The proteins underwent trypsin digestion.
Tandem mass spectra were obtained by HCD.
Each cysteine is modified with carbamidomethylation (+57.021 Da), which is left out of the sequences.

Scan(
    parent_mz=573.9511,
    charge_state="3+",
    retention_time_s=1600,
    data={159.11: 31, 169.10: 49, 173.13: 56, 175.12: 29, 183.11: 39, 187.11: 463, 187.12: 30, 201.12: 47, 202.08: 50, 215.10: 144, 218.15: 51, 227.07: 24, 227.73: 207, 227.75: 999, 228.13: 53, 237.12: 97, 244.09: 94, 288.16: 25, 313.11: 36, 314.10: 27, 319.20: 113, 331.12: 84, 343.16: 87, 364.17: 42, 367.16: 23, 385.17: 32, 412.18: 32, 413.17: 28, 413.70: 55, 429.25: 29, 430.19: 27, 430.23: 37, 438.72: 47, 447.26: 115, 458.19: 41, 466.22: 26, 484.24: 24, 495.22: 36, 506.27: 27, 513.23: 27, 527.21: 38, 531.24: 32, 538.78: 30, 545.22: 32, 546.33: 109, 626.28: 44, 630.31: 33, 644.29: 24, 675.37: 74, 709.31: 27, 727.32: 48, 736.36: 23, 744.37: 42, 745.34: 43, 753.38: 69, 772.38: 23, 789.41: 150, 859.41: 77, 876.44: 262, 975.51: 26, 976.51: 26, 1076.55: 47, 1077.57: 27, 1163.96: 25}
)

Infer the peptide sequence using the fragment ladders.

Converting the precursor at m/z 573.9511 (3+) to neutral mass gives 1718.831 Da.

y ions: C-terminus first, starting mass water plus a proton (19.018):
y2 218.15: +199.13 = possibly A + K (order not shown)
y3 319.20: +101.05 = T
y4 447.26: +128.06 = Q
y5 546.33: +99.07 = V
y6 675.37: +129.04 = E
y7 789.41: +114.04 = N
y8 876.44: +87.03 = S
y9 975.51: +99.07 = V
y10 1076.55: +101.04 = T
Last y -> MH+ (whole peptide): 643.29 = residues not identified by this step

b ions: N-terminus first, starting mass one proton (1.007):
b2 215.10: +214.09 = possibly D + V (order not shown)
b3 343.16: +128.06 = Q
b4 458.19: +115.03 = D
b5 545.22: +87.03 = S
b6 644.29: +99.07 = V
b7 745.34: +101.05 = T

From these steps alone: [214.09]QDSVTVSNEVQT[199.13].

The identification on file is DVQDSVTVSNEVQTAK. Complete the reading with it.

Gap 214.09 -> DV (214.095)
Gap 199.13 -> AK (199.132)
Its calculated mass is 1718.832 Da, and the precursor gives 1718.831.

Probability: 99%
Annotated peaks: 218.15 = y2, 319.20 = y3, 447.26 = y4, 546.33 = y5, 675.37 = y6, 789.41 = y7, 876.44 = y8, 438.72 = y8^2, 975.51 = y9, 1076.55 = y10, 538.78 = y10^2, 753.38 = y14^2, 215.10 = b2, 343.16 = b3, 458.19 = b4, 545.22 = b5, 644.29 = b6, 745.34 = b7, 201.12 = y2-NH3, 429.25 = y4-H2O, 430.23 = y4-NH3, 772.38 = y7-NH3, 859.41 = y8-NH3, 744.37 = y14-H2O^2, 527.21 = b5-H2O, 626.28 = b6-H2O, 727.32 = b7-H2O, 187.11 = a2, 430.19 = a4, 202.08 = internal SN, 228.13 = internal VQ, 244.09 = internal QD, 288.16 = internal SVT, 313.11 = internal QDS-H2O, 331.12 = internal QDS, 976.51 = y9 M+1